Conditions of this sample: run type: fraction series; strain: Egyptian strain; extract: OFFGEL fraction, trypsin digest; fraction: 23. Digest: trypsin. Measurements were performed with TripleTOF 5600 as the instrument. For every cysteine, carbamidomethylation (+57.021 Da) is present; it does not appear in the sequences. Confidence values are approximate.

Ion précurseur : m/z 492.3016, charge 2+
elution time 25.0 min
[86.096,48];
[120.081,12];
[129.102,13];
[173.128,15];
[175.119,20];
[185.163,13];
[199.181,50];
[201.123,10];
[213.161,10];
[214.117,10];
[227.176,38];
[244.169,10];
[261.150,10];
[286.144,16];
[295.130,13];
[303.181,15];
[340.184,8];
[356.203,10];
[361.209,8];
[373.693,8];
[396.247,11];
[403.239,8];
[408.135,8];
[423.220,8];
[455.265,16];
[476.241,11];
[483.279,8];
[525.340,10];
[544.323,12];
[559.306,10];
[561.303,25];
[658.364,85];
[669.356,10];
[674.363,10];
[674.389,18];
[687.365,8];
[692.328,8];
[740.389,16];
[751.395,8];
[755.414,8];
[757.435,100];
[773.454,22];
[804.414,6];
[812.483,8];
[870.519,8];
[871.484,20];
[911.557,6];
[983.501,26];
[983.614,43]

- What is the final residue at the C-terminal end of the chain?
  Arginine, written R.

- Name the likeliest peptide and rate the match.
  LLVNQLQR
P(correct): 99%
Runners-up: -

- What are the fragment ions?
  86.10 is imm. L/I | 175.12 is y1 | 199.18 is a2 | 213.16 is int(LV) | 227.18 is b2 | 303.18 is y2 | 455.27 is int(LVNQ) | 544.32 is y4 | 658.36 is y5 | 757.44 is y6 | 870.52 is y7

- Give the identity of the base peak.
  Peak m/z 757.435 -> y6: the last 6 residues (VNQLQR), charge 1+.